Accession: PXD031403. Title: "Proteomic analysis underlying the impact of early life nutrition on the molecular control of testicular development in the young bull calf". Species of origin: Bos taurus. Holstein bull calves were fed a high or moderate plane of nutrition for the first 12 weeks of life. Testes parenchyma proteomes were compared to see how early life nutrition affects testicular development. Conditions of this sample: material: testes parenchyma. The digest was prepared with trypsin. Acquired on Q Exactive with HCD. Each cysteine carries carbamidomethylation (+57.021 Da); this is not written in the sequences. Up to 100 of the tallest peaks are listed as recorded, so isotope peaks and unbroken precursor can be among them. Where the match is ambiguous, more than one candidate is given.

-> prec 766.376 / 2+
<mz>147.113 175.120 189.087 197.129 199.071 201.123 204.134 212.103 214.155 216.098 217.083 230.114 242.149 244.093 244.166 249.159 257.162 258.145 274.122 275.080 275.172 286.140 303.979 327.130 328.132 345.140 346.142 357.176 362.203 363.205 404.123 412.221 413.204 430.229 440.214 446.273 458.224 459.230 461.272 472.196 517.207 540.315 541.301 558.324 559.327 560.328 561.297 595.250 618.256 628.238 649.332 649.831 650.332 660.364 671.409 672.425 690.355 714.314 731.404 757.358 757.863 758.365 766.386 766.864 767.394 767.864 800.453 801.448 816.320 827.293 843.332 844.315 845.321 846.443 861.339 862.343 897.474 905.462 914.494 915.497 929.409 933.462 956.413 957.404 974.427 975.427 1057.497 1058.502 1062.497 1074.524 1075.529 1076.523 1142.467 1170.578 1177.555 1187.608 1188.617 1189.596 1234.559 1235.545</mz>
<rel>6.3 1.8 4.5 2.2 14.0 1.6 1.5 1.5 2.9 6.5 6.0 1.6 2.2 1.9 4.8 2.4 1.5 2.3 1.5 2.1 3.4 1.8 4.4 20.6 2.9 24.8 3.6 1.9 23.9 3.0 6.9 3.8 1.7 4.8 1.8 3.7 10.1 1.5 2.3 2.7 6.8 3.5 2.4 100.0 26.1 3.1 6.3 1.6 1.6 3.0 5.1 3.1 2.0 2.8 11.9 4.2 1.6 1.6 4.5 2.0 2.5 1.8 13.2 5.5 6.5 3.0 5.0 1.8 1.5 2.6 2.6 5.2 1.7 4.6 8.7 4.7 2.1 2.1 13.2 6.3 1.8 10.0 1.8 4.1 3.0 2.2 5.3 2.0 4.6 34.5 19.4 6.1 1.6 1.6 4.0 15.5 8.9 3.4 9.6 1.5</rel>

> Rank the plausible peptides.
DTQICNEIPVSQK
Match confidence: confident, 99%
Other candidates: none

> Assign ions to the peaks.
147.113: y_1, 275.172: y_2, 362.203: y_3, 461.272: y_4, 558.324: y_5, 671.409: y_6, 800.453: y_7, 914.494: y_8, 1074.524: y_9, 1187.608: y_10, 217.083: b_2, 345.140: b_3, 458.224: b_4, 618.256: b_5, 861.339: b_7, 974.427: b_8, 257.162: y_2-H2O, 258.145: y_2-NH3, 540.315: y_5-H2O, 541.301: y_5-NH3, 897.474: y_8-NH3, 1057.497: y_9-NH3, 1170.578: y_10-NH3, 649.332: y_11-H2O++, 199.071: b_2-H2O, 327.130: b_3-H2O, 440.214: b_4-H2O, 843.332: b_7-H2O, 844.315: b_7-NH3, 956.413: b_8-H2O, 957.404: b_8-NH3, 189.087: a_2, 430.229: a_4, 757.863: precursor-NH3++, 197.129: int. PV, 212.103: int. TQ-H2O, 214.155: int. QI-CO, 216.098: int. SQ, 230.114: int. TQ, 242.149: int. QI, 244.093: int. NE, 274.122: int. IC, 275.080: int. CN, 357.176: int. NEI, 404.123: int. CNE, 412.221: int. PVSQ, 517.207: int. ICNE, 328.132: b_3-H2O isotope, 346.142: b_3 isotope, 363.205: y_3 isotope, 459.230: b_4 isotope, 559.327: y_5 isotope, 560.328: y_5 2nd isotope, 649.831: y_11-H2O++ isotope, 650.332: y_11-H2O++ 2nd isotope, 758.365: precursor-NH3++ isotope, 845.321: b_7-NH3 isotope, 862.343: b_7 isotope, 915.497: y_8 isotope, 975.427: b_8 isotope, 1058.502: y_9-NH3 isotope, 1075.529: y_9 isotope, 1188.617: y_10 isotope

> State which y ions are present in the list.
y1, y2, y3, y4, y5, y6, y7, y8, y9 and y10.